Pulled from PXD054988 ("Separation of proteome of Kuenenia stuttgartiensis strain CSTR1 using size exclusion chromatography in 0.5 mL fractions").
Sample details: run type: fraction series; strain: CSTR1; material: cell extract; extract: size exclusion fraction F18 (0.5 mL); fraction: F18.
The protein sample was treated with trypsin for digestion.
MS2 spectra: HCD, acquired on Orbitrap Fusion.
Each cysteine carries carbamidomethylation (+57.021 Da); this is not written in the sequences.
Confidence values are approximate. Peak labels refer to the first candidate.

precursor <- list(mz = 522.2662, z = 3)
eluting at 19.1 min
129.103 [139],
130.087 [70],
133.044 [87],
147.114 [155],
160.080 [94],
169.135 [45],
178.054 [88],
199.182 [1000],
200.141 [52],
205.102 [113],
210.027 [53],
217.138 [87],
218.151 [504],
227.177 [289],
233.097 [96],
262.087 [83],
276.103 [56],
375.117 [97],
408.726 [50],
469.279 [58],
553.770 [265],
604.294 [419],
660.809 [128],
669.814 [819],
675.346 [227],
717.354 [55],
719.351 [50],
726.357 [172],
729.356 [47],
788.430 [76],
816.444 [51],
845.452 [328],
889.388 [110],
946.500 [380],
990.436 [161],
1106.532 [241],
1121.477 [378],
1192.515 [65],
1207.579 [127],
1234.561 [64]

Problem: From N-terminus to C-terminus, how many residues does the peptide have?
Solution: A total of 14 residues.

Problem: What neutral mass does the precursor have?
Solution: 1563.777 Da, the result of (m/z minus 1.00728) times 3.

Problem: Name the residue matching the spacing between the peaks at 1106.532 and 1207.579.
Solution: Delta = 101.047; match: threonine (T) (residue mass 101.048).

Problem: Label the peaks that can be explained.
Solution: 147.114 [y1]; 218.151 [y2]; 675.346 [y6]; 788.430 [y7]; 845.452 [y8]; 946.500 [y9]; 1106.532 [y10]; 553.770 [y10 2+]; 1207.579 [y11]; 604.294 [y11 2+]; 669.814 [y12 2+]; 726.357 [y13 2+]; 227.177 [b2]; 129.103 [y1-H2O]; 130.087 [y1-NH3]; 200.141 [y2-H2O]; 660.809 [y12-H2O 2+]; 717.354 [y13-H2O 2+]; 199.182 [a2]; 205.102 [internal-MT-CO]; 233.097 [internal-MT]; 262.087 [internal-TC]; 133.044 [imm(C(cam))]

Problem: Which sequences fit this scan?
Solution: IIMTCTGIGREDAK (prob. 99%)